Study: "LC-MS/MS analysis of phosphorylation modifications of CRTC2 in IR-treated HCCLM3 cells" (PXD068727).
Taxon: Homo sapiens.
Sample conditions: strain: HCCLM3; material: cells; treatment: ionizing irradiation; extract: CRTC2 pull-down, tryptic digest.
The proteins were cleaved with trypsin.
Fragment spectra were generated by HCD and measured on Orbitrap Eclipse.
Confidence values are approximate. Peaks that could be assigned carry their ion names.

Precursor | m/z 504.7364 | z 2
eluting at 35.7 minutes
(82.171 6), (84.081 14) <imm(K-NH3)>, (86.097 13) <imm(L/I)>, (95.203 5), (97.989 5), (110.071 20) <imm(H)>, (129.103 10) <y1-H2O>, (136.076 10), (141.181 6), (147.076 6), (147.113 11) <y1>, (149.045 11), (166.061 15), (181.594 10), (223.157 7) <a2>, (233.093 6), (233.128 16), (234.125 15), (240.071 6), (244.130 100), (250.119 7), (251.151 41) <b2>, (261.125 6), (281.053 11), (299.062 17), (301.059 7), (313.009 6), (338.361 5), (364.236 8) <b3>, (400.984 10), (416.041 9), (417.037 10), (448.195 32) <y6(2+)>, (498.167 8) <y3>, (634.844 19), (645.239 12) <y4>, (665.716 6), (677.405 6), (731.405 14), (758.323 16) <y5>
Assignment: LHLFC(cys)EK
Posterior probability: 85%
PTMs: cysteinylation on C5
Elemental formula: C44H69N11O12S2
Matched intensity: 35%
Bonds covered: 5 of 6
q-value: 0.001
Protein match: E3 ubiquitin-protein ligase TRIM21 (TRIM21, P19474)
Location: 99-105
Organism: Homo sapiens
Order taken from the database: C5-E6